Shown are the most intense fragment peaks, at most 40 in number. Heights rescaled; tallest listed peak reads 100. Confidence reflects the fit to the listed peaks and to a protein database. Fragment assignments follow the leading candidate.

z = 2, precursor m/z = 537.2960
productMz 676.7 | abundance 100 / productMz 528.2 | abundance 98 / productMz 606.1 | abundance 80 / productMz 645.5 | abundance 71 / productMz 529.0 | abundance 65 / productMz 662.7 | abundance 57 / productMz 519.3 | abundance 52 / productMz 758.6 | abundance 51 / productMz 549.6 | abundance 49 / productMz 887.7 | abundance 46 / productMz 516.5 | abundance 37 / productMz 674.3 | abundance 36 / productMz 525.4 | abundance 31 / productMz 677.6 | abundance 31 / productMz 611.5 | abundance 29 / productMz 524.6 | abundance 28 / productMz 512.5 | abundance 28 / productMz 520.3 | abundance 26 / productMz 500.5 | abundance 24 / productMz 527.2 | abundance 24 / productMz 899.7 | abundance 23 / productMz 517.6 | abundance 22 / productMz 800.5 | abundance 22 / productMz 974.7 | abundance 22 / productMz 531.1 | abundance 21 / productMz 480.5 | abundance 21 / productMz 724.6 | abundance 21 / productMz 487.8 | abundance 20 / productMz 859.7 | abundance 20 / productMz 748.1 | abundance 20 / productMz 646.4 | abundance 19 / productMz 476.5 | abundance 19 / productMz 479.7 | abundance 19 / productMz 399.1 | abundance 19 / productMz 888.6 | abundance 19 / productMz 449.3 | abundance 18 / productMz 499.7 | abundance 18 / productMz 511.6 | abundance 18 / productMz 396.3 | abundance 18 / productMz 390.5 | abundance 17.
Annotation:
ion	m/z
y4	516.5
y5	645.5
y6	758.6
y7	887.7
y8	974.7
b7	800.5
b8	899.7
precursor-H2O++	528.2
y5 M+1	646.4
y7 M+1	888.6
First choice: VSELEELVR
Match probability: 98%
Other contenders: none found
PTMs: none
Chemical formula: C46H80N12O17
Bonds covered: 7 of 8
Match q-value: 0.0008

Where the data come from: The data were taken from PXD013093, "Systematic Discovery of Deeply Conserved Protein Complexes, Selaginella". Taxonomy: Selaginella moellendorffii. Experimental condition: run type: fraction series; material: green tissue; extract: native protein extract, size exclusion chromatography; fraction: SEC fraction 04. For digestion, trypsin was used. What were the spectra measured on? Orbitrap Fusion Lumos. Fragments were measured at unit resolution, so match them within 0.5 m/z.